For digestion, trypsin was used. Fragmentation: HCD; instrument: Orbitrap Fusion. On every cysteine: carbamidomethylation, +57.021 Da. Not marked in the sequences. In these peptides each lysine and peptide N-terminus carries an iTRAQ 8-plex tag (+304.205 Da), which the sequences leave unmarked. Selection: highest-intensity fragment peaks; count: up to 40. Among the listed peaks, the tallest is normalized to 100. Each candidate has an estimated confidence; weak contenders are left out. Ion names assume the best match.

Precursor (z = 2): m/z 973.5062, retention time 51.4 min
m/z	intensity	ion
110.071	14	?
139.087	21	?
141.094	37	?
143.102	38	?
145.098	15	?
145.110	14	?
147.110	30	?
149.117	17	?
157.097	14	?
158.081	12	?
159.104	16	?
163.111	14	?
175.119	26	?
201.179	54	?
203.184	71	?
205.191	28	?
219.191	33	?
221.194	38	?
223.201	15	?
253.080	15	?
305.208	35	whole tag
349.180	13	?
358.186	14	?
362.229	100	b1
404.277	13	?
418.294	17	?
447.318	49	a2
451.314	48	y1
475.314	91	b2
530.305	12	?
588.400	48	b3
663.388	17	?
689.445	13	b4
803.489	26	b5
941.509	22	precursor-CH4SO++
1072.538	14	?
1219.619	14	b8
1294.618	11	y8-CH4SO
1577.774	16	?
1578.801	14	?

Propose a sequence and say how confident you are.
GIITNWDDM[Oxidation]EK (0.99)

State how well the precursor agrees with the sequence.
The mass error is -5.0 ppm, as the calculated m/z is 973.5111.

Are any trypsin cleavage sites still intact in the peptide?
Zero.

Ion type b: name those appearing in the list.
b1, b2, b3, b4, b5 and b8.